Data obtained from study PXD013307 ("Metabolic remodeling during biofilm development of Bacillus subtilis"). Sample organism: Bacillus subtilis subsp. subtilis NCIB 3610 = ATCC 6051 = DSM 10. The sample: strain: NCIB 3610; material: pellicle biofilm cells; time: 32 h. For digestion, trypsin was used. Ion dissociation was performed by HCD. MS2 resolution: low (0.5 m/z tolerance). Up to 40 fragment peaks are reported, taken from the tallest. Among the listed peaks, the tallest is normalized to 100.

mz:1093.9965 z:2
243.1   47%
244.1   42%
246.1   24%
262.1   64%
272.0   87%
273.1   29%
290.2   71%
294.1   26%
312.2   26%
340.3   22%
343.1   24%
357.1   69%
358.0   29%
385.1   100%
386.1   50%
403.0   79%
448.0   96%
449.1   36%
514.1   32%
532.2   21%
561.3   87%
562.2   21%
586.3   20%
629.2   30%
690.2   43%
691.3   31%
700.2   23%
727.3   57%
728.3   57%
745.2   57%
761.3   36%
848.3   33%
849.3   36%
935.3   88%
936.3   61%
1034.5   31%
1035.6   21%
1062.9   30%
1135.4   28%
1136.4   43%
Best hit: EC(+57.02)LENVGYSTVSSAELGEDK (confident)
PTMs: carbamidomethylation on C2
Elemental formula: C90H143N23O38S
Theoretical neutral mass: 2185.9685 Da
Mass error: +4.5 ppm
Bonds covered: 12 of 19
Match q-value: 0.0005
Species: Bacillus subtilis
Precursor neutral mass: 2185.978 Da
Ions assigned:
243.1   47% = ?
244.1   42% = ?
246.1   24% = ?
262.1   64% = y(2) or a(2)
272.0   87% = b(2)-H2O
273.1   29% = ?
290.2   71% = b(2)
294.1   26% = ?
312.2   26% = ?
340.3   22% = ?
343.1   24% = ?
357.1   69% = ?
358.0   29% = ?
385.1   100% = b(3)-H2O
386.1   50% = ?
403.0   79% = b(3)
448.0   96% = y(4)
449.1   36% = y(4) isotope
514.1   32% = b(4)-H2O
532.2   21% = b(4)
561.3   87% = y(5)
562.2   21% = y(5) isotope
586.3   20% = ?
629.2   30% = b(5)-NH3
690.2   43% = y(6)
691.3   31% = ?
700.2   23% = ?
727.3   57% = b(6)-H2O
728.3   57% = ?
745.2   57% = b(6)
761.3   36% = y(7)
848.3   33% = y(8)
849.3   36% = ?
935.3   88% = y(9)
936.3   61% = y(9) isotope
1034.5   31% = y(10)
1035.6   21% = y(10) isotope
1062.9   30% = ?
1135.4   28% = y(11)
1136.4   43% = ?